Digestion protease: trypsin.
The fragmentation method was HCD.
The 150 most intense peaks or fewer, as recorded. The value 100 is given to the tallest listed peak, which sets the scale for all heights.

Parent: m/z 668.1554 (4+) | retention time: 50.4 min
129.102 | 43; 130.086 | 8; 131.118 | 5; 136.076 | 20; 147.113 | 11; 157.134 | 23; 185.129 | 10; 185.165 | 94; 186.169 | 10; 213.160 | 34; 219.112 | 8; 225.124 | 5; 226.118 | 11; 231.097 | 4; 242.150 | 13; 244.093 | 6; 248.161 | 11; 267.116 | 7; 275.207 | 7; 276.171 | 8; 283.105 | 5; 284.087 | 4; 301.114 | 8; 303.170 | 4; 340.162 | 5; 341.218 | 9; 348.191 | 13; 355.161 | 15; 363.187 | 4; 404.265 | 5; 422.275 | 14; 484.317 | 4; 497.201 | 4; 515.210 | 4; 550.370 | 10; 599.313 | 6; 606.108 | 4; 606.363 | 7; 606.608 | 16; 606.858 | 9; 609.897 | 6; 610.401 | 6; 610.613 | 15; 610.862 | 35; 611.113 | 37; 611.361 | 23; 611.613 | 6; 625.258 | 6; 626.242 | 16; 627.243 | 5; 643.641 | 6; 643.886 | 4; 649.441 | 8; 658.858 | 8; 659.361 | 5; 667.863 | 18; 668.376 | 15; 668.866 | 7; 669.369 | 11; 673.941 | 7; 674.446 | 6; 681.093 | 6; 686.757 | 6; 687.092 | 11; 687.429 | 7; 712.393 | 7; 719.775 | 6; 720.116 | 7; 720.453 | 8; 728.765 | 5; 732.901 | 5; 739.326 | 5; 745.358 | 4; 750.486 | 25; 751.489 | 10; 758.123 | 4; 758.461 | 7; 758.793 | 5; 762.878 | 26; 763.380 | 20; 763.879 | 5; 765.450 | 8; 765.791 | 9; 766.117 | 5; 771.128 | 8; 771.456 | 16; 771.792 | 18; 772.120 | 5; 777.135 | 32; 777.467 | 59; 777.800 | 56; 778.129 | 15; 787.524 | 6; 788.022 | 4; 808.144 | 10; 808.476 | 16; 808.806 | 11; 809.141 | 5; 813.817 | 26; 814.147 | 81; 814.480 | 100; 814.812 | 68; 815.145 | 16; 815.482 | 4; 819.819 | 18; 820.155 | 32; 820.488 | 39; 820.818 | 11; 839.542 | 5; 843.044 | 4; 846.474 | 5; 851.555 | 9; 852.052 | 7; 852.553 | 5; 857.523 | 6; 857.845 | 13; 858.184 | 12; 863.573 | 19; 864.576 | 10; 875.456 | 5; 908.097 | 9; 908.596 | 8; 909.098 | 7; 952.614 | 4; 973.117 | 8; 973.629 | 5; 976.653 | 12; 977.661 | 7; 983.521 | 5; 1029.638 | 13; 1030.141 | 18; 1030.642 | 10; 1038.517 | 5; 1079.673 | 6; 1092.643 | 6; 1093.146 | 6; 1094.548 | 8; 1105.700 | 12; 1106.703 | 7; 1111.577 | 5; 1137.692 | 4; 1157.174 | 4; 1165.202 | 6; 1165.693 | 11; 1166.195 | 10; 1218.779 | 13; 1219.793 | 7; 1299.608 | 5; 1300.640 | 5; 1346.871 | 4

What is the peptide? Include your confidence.
VLQGDVNEIQKVKLEILTVKFKK - 99%

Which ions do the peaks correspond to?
[(185.165, "a2"), (777.467, "y20(3+)+i"), (777.800, "y20(3+)+2i"), (129.102, "y1-H2O"), (820.488, "y21(3+)+2i"), (213.160, "b2"), (777.135, "y20(3+)"), (820.155, "y21(3+)+i"), (750.486, "y6"), (863.573, "y7"), (1030.141, "y17(2+)+i"), (819.819, "y21(3+)"), (778.129, "y20(3+)+3i"), (422.275, "y3"), (1029.638, "y17(2+)"), (1218.779, "y10"), (1105.700, "y9"), (976.653, "y8"), (147.113, "y1"), (820.818, "y21(3+)+3i"), (687.092, "y17(3+)+i"), (751.489, "y6+i"), (550.370, "y4"), (186.169, "a2+i"), (1030.642, "y17(2+)+2i"), (864.576, "y7+i"), (341.218, "b3"), (908.097, "y15(2+)"), (851.555, "y14(2+)"), (908.596, "y15(2+)+i"), (301.114, "int(QGD)"), (649.441, "y5"), (720.453, "y18(3+)+2i"), (130.086, "y1-NH3"), (909.098, "y15(2+)+2i"), (1106.703, "y9+i"), (687.429, "y17(3+)+2i"), (673.941, "y11(2+)"), (720.116, "y18(3+)+i"), (852.052, "y14(2+)+i"), (977.661, "y8+i"), (275.207, "y2"), (758.461, "y19(3+)+i"), (610.401, "y10(2+)+i"), (857.523, "y22(3+)"), (1165.202, "y20(2+)"), (686.757, "y17(3+)"), (609.897, "y10(2+)"), (719.775, "y18(3+)"), (674.446, "y11(2+)+i"), (787.524, "y13(2+)"), (758.793, "y19(3+)+2i"), (404.265, "y3-H2O"), (852.553, "y14(2+)+2i"), (843.044, "y14-NH3(2+)"), (788.022, "y13(2+)+i"), (758.123, "y19(3+)"), (1346.871, "y11")]

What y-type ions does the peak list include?
y1, y2, y3, y4, y5, y6, y7, y8, y9, y10, y11, y13, y14, y15, y17, y18, y19, y20, y21 and y22.

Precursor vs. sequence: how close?
Calc. m/z 668.1546, error +1.3 ppm.

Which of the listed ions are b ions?
b2 and b3.